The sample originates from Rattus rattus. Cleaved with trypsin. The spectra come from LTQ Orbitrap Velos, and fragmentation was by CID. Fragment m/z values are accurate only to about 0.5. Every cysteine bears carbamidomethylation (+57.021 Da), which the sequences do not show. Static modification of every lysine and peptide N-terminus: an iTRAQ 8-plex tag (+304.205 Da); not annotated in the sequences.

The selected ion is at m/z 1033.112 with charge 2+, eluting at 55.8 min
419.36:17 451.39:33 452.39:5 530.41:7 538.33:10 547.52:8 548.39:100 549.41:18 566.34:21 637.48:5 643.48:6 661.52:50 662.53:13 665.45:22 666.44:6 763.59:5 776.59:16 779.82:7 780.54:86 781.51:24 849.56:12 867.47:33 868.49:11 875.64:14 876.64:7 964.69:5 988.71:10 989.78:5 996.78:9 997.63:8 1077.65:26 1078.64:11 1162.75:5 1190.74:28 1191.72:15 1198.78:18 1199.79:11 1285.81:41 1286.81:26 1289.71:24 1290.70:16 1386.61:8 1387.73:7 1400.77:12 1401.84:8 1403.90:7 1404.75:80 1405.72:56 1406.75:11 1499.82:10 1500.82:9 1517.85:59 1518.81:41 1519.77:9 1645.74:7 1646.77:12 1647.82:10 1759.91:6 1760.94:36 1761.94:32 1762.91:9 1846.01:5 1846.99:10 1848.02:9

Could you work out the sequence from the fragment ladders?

A neutral mass of 2064.209 Da follows from the precursor at m/z 1033.112 with charge 2+.

The y ladder begins at 19.018 (water plus a proton) and is read from the C-terminus:
y1 451.39: +432.37 = K(+304.21)
y2 548.39: +97.00 = P
y3 661.52: +113.13 = L/I
y4 776.59: +115.07 = D
y5 875.64: +99.05 = V
y6 988.71: +113.07 = L/I
y8 1198.78: +210.07 = possibly L/I + P (order not shown)
y9 1285.81: +87.03 = S
y10 1400.77: +114.96 = D
Gap from the last y ion to MH+: 664.45 = a gap that this step does not resolve

Beginning at a proton (1.007), read the b ions from the N-terminus:
b1 419.36: +418.35 = N with the terminal +304.21
b2 566.34: +146.98 = F
b3 665.45: +99.11 = V
b4 780.54: +115.09 = D
b5 867.47: +86.93 = S
b6 964.69: +97.22 = P
b7 1077.65: +112.96 = L/I
b8 1190.74: +113.09 = L/I
b9 1289.71: +98.97 = V
b10 1404.75: +115.04 = D
b11 1517.85: +113.10 = L/I
Mass difference, last b ion to MH+ minus H2O: 529.36 = possibly K(+304.21) + P (order not shown)

Sequence matched: NFVDSPIIVDIPK (theoretical mass 2064.208 Da). The ladders do not distinguish L from I.

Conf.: 99%
Peak annotations: 548.39 = y2 | 780.54 = b4 | 1404.75 = b10 | 1517.85 = b11 | 1405.72 = b10 M+1 | 661.52 = y3 | 1285.81 = y9 | 1518.81 = b11 M+1 | 867.47 = b5 | 451.39 = y1 | 1190.74 = b8 | 1077.65 = b7 | 1286.81 = y9 M+1 | 1289.71 = b9 | 781.51 = b4 M+1 | 665.45 = b3 | 566.34 = b2 | 1198.78 = y8 | 419.36 = b1 | 776.59 = y4 | 1290.70 = b9 M+1 | 1191.72 = b8 M+1 | 875.64 = y5 | 662.53 = y3 M+1 | 849.56 = b5-H2O | 1400.77 = y10 | 1078.64 = b7 M+1 | 1199.79 = y8 M+1 | 868.49 = b5 M+1 | 538.33 = a2 | 988.71 = y6 | 1499.82 = y11 or b11-H2O | 1401.84 = y10 M+1 | 530.41 = y2-H2O | 876.64 = y5 M+1 | 666.44 = b3 M+1 | 964.69 = b6 | 1162.75 = a8 | 637.48 = a3 | 989.78 = y6 M+1 | 452.39 = y1 M+1 | 763.59 = b4-NH3